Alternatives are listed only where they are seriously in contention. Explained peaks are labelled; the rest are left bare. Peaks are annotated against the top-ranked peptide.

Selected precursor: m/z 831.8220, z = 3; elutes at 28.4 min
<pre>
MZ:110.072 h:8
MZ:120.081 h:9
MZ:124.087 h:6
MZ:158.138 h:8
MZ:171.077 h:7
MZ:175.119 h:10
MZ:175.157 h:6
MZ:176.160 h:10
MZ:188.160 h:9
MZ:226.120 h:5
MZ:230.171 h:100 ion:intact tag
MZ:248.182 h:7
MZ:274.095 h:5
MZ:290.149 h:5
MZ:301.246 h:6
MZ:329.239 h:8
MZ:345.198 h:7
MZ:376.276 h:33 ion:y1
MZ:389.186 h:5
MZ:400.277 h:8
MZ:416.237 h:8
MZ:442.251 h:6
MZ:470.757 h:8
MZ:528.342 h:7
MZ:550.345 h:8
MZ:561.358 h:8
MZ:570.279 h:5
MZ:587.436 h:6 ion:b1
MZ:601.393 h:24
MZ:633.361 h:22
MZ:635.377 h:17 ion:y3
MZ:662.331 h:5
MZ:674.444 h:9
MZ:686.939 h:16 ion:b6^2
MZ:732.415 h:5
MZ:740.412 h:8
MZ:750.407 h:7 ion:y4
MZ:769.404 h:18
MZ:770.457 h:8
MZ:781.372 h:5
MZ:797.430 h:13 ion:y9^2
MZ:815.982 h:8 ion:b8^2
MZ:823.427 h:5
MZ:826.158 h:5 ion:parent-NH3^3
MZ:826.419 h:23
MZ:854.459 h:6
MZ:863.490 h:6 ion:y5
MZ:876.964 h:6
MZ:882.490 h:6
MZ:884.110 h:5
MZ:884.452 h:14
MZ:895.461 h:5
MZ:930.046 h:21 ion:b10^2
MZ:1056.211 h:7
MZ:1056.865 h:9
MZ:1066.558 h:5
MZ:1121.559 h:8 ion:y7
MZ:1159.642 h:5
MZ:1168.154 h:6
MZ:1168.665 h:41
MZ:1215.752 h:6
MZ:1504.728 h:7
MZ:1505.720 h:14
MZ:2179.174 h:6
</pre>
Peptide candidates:
#1 (tmt)-K(tmt)IAEK(tmt)DEEIDQMK(tmt) (confidence 99%)
Mods: a TMT 6/10/11-plex tag on the N-terminus, a TMT 6/10/11-plex tag on K1, a TMT 6/10/11-plex tag on K5 and a TMT 6/10/11-plex tag on K13 | Chemical formula: C98[13C]16H193N21[15N]4O33S | Mass error: +4.4 ppm | Intensity explained: 34% | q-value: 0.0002 | Protein: Myosin-1 (MYH1, P12882) | Taxon: Homo sapiens | Measured neutral mass: 2492.444 Da | Stretches of unproven order: I2-E4, K5-D6, Q11-M12

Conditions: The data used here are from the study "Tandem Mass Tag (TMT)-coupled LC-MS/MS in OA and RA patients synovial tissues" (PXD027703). The sample was obtained from Homo sapiens. The sample: run type: fraction series; material: synovial tissue; mixed groups: rheumatoid arthritis pools and osteoarthritis pools; extract: high pH reversed-phase peptide fraction. Protein cleavage by trypsin. Acquired on Q Exactive with HCD.